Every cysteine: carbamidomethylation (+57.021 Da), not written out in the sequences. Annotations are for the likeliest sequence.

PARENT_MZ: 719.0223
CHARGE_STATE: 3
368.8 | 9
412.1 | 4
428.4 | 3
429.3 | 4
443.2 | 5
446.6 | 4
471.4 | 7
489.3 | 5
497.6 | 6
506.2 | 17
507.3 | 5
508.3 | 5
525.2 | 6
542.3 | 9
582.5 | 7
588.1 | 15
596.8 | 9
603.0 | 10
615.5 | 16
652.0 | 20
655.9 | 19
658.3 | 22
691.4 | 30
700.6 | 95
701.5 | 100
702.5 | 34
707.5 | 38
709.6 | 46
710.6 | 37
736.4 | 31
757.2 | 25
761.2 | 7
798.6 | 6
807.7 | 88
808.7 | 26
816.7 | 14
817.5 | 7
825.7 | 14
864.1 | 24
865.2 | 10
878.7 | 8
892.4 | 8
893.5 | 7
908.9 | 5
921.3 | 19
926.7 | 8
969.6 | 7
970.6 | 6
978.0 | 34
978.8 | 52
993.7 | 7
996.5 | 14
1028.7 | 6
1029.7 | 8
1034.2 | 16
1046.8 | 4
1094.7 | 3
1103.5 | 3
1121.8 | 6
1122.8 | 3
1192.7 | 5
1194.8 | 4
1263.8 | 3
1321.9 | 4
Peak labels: 506.2 y4+; 736.4 y6+; 368.8 y6++; 892.4 y8+; 615.5 y11++; 757.2 y14++; 807.7 y15++; 864.1 y16++; 921.3 y17++; 978.0 y18++; 1028.7 y19++; 429.3 b4+; 542.3 b5+; 926.7 b9+; 1192.7 b11+; 596.8 b11++; 1263.8 b12+; 761.2 b15++; 825.7 b16++; 412.1 b4-NH3+; 525.2 b5-NH3+; 588.1 b11-H2O++; 652.0 b13-H2O++; 701.5 b14-H2O++; 816.7 b16-H2O++; 507.3 y4+ 13C
Best match: VTNNLTAVIHEAGVTEGCNR
Probability correct: 99%
Alternatives: none
Mods: only the fixed ones
Molecular formula: C88H147N29O32S
Theoretical neutral mass: 2154.0488 Da
Error: -1.7 ppm
Bond coverage: 12 of 19
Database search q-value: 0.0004
Precursor neutral mass: 2154.045 Da
Order not shown by the fragments: A7-I9, H10-E11, G13-V14, G17-R20

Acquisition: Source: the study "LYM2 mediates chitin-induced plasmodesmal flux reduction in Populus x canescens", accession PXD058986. Species sampled: Populus tremula x Populus alba. The study asks whether poplar LYM2 paralogs and PcLYM2-2 splice variants are made as proteins and bind chitin. Leaf protein extracts of soil-grown grey poplar were enriched on chitin magnetic beads, and the pull-downs were separated by SDS-PAGE, digested in-gel and analysed by LC-MS/MS; there is no control group. Experimental condition: strain: INRA 717-1B4; material: leaf; extract: chitin bead affinity pull-down, SDS-PAGE gel slice in-gel tryptic digest. Proteins were digested with trypsin. Instrument = LTQ Orbitrap Velos. Low-resolution MS/MS; allow 0.5 m/z on fragment masses.